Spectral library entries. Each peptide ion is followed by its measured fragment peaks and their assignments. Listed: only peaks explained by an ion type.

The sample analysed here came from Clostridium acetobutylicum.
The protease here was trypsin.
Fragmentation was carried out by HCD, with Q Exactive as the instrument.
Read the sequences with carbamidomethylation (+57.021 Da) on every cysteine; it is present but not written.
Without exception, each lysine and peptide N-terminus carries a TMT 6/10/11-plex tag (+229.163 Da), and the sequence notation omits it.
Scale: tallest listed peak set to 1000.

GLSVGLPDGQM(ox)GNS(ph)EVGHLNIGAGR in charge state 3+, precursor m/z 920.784
175.119,174 [y1] 230.170,448 [intact tag] 232.140,135 [y2]
303.177,83 [y3] 360.198,377 [y4] 398.167,102 [int(PDGQ)]
400.276,88 [b2] 447.749,140 [y9++] 473.282,155 [y5]
487.307,145 [b3] 497.281,115 [y10++] 586.375,187 [b4]
587.325,382 [y6] 643.396,407 [b5] 681.845,100 [y14-H3PO4++]
700.406,227 [y7] 728.485,204 [a6] 756.482,1000 [b6]
837.470,115 [y8] 888.126,295 [precursor-H3PO4+++] 894.491,480 [y9]
899.444,84 [precursor-CH4SO+++] 968.558,197 [b8] 993.559,92 [y10]
1153.638,154 [b10] 1362.686,127 [y14-H3PO4]
Certainty: 0.99